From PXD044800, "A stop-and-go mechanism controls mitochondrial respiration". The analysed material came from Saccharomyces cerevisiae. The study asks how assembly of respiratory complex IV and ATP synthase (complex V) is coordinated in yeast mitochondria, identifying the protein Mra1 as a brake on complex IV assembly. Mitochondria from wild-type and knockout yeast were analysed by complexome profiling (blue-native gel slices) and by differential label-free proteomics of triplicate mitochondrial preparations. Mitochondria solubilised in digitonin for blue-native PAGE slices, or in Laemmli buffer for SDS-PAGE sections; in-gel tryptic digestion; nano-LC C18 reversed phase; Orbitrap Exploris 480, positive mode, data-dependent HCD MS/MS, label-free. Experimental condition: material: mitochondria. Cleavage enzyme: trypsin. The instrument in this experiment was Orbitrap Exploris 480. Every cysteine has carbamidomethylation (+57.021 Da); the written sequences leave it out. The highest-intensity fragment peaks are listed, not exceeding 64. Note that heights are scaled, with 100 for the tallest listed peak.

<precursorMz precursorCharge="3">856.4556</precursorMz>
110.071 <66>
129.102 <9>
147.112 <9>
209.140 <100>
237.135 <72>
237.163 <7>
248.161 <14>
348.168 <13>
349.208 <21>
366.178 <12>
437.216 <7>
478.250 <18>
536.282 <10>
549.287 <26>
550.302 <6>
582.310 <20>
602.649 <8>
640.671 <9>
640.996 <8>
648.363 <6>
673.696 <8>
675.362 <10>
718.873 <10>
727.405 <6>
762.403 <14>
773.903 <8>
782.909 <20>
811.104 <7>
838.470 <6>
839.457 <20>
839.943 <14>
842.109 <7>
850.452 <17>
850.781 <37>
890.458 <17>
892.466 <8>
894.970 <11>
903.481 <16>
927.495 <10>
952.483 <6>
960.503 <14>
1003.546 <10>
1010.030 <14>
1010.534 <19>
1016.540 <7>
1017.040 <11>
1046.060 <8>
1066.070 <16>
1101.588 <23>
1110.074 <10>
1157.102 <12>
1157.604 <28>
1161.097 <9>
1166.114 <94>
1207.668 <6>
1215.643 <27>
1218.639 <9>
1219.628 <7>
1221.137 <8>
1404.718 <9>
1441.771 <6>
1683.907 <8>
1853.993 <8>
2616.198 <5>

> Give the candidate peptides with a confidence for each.
HVEAVKDRIDSVSQLQNVAETTK
Confidence in the match: high, 99%

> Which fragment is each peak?
209.140 -> a2+ | 1166.114 -> y21++ | 237.135 -> b2+ | 110.071 -> imm(H) | 850.781 -> prec-NH3+++ | 1157.604 -> y21-NH3++ | 1215.643 -> y22++ | 549.287 -> y5+ | 1101.588 -> y20++ | 349.208 -> y3+ | 582.310 -> b10++ | 839.457 -> b15++ | 782.909 -> b14++ | 1010.534 -> b18++ isotope | 478.250 -> y4+ | 850.452 -> prec-H2O+++ | 890.458 -> y8+ | 903.481 -> b16++ | 1066.070 -> y19++ | 762.403 -> y7+ | 960.503 -> b17++ | 248.161 -> y2+ | 1010.030 -> b18++ | 348.168 -> b3-H2O+ | 1157.102 -> y21-H2O++ | 366.178 -> b3+ | 894.970 -> y16++ | 1017.040 -> y18++ isotope | 675.362 -> b12++ | 1110.074 -> b20++ | 536.282 -> b5+ | 1003.546 -> y9+ | 718.873 -> b13++ | 129.102 -> y1-H2O+ | 1404.718 -> y13+ | 147.112 -> y1+ | 1218.639 -> y11+ | 773.903 -> b14-H2O++ | 437.216 -> b4+ | 1016.540 -> y18++ | 648.363 -> y6+ | 952.483 -> y17++

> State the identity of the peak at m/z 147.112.
Assignment for m/z 147.112: y1+, i.e. the last residue (K), charge 1+.

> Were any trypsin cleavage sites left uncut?
2 (after K6 and R8).

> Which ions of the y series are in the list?
y1, y2, y3, y4, y5, y6, y7, y8, y9, y11, y13, y16, y17, y18, y19, y20, y21 and y22.